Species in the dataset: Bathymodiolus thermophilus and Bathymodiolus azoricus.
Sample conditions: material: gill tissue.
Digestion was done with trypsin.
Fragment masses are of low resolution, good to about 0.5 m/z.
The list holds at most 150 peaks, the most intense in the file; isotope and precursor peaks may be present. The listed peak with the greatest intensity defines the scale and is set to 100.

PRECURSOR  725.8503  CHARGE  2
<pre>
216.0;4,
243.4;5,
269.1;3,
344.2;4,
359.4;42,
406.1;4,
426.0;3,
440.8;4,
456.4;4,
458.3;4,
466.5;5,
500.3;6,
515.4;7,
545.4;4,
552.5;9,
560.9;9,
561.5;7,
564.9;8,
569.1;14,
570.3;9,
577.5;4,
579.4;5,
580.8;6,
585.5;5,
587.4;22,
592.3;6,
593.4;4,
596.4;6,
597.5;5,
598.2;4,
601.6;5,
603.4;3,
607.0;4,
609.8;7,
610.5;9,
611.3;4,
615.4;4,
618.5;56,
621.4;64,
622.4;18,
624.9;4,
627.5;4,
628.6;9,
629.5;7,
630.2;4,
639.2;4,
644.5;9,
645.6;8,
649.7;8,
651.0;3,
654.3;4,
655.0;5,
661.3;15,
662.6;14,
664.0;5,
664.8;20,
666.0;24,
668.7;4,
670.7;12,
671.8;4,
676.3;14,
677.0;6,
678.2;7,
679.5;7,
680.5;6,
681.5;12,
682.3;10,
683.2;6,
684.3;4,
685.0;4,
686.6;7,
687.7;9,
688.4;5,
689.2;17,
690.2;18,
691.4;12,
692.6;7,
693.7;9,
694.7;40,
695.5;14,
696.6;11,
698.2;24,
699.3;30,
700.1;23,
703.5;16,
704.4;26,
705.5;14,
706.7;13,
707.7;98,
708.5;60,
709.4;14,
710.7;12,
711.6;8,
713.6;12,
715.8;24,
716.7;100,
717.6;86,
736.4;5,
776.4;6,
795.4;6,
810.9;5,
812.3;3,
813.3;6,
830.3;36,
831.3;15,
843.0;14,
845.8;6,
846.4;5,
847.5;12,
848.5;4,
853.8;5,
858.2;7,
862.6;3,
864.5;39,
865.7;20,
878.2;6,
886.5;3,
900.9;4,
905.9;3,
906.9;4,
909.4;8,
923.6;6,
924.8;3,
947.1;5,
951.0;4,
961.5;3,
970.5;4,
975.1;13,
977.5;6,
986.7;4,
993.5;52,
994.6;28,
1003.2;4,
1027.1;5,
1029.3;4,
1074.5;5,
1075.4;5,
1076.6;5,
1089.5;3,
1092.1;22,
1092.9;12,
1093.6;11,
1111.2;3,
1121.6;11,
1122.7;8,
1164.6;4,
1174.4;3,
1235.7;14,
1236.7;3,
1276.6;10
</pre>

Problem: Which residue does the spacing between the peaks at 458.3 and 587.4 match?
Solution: The gap amounts to 129.1; the matching residue is glutamate (E) at residue mass 129.0.

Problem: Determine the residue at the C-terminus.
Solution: Arginine, written R.

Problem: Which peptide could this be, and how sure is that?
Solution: SQNKEQDFDAIR (high)

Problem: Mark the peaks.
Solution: 216.0 = b2, 359.4 = y3, 456.4 = y4-H2O, 458.3 = b4, 587.4 = b5, 618.5 = y10++, 621.4 = y5, 622.4 = y5 M+1, 716.7 = parent-H2O++, 736.4 = y6, 812.3 = b7-H2O, 830.3 = b7, 831.3 = b7 M+1, 847.5 = y7-NH3, 848.5 = y7-NH3 M+1, 864.5 = y7, 865.7 = y7 M+1, 977.5 = b8, 993.5 = y8, 994.6 = y8 M+1, 1074.5 = b9-H2O, 1121.6 = y9, 1122.7 = y9 M+1, 1235.7 = y10, 1236.7 = y10 M+1, 1276.6 = b11